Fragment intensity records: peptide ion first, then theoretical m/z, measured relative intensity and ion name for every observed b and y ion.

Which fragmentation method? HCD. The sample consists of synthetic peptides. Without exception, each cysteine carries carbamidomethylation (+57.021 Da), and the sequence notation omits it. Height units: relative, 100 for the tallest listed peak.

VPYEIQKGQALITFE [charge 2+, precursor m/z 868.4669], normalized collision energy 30
148.060	32	y1+
197.128	53	b2+
295.129	100	y2+
360.192	13	b3+
396.177	39	y3+
489.234	49	b4+
509.261	11	y4+
522.280	5	b9++
557.798	17	b10++
602.318	26	b5+
614.340	35	b11++
670.882	12	b12++
721.406	16	b13++
730.377	38	b6+
858.472	13	b7+
915.493	10	b8+
1006.557	7	y9+
1043.552	13	b9+
1114.589	20	b10+
1134.615	6	y10+
1227.673	33	b11+
1247.699	6	y11+
1340.757	21	b12+
1376.742	6	y12+

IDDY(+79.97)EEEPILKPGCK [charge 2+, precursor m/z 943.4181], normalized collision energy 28
344.145	5	b3+
461.218	100	y4+
587.175	17	b4+
589.313	36	y5+
650.334	5	y11++
702.397	12	y6+
716.217	13	b5+
829.363	11	y13++
845.260	5	b6+
886.876	14	y14++
912.534	82	y8+
974.303	20	b7+
1071.355	4	b8+
1170.619	7	y10+
1184.439	7	b9+
1297.524	5	b10+
1299.661	7	y11+

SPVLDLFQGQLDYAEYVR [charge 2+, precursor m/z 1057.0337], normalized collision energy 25
175.119	19	y1+
185.092	9	b2+
274.187	11	y2+
284.160	41	b3+
397.245	27	b4+
437.251	23	y3+
512.271	54	b5+
566.293	19	y4+
625.356	55	b6+
637.330	24	y5+
671.325	2	y11++
744.859	3	y12++
772.424	39	b7+
800.394	30	y6+
801.402	12	y13++
900.483	38	b8+
915.421	36	y7+
957.504	7	b9+
964.991	2	y16++
1013.518	3	y17++
1028.505	36	y8+
1085.563	12	b10+
1156.563	17	y9+
1198.647	10	b11+
1213.585	100	y10+
1313.674	8	b12+
1341.643	57	y11+
1476.737	4	b13+
1488.712	62	y12+
1547.774	4	b14+
1601.796	19	y13+
1676.817	4	b15+
1716.823	27	y14+
1829.907	10	y15+
1839.880	2	b16+
1928.975	2	y16+
1938.948	3	b17+

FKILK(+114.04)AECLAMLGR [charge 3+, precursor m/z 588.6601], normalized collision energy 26
175.119	4	y1+
232.140	15	y2+
238.636	2	y4++
274.155	2	y5++
276.171	26	b2+
330.697	3	y6++
345.224	22	y3+
372.742	4	b5++
389.255	14	b3+
408.261	3	b6++
410.712	14	y7++
472.782	14	b7++
475.233	4	y8++
476.265	55	y4+
502.339	18	b4+
510.752	4	y9++
547.302	100	y5+
552.797	25	b8++
609.339	26	b9++
631.821	28	y10++
644.858	20	b10++
660.386	42	y6+
688.363	18	y11++
710.378	7	b11++
744.477	12	b5+
744.905	30	y12++
766.920	4	b12++
808.952	3	y13++
815.514	11	b6+
820.417	40	y7+
944.556	12	b7+
949.459	9	y8+
1020.497	11	y9+
1104.587	5	b8+
1217.671	2	b9+
1262.634	2	y10+

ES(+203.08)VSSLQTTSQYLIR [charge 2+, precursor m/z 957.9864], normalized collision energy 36
175.119	39	y1+
288.203	18	y2+
401.287	18	y3+
564.350	20	y4+
692.409	14	y5+
779.441	42	y6+
880.489	56	y7+
981.536	100	y8+
1109.595	100	y9+
1222.679	38	y10+
1309.711	37	y11+
1396.743	41	y12+
1495.812	4	y13+

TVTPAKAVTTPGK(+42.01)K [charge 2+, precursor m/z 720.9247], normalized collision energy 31
147.113	8	y1+
201.123	43	b2+
302.171	18	b3+
317.218	9	y2+
374.240	5	y3+
470.261	1	b5+
471.293	59	y4+
486.298	15	y9++
521.816	7	y10++
570.343	100	y11++
572.340	13	y5+
598.356	1	b6+
620.867	76	y12++
669.393	21	b7+
670.401	5	y13++
673.388	21	y6+
768.461	7	b8+
772.456	23	y7+
843.493	47	y8+
869.509	2	b9+
970.557	7	b10+
971.588	15	y9+
1042.625	9	y10+
1139.678	60	y11+
1240.726	17	y12+

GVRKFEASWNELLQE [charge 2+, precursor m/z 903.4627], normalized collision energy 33
148.060	32	y1+
276.119	64	y2+
313.198	15	b3+
389.203	19	y3+
588.301	25	b10++
652.823	100	b11++
709.365	86	b12++
717.404	28	b6+
765.907	40	b13++
788.441	26	b7+
875.473	23	b8+
1061.553	31	b9+
1175.596	32	b10+
1304.638	91	b11+
1417.722	42	b12+
1530.806	41	b13+

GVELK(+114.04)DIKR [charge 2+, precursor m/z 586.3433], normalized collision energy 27
157.097	31	b2+
175.119	29	y1+
286.140	31	b3+
303.214	12	y2+
387.235	6	y5++
399.224	7	b4+
416.298	14	y3+
443.777	44	y6++
499.287	54	b8++
508.298	100	y7++
531.325	38	y4+
557.833	31	y8++
641.362	11	b5+
756.389	7	b6+
773.463	49	y5+
869.473	10	b7+
886.547	37	y6+
997.568	10	b8+
1015.589	42	y7+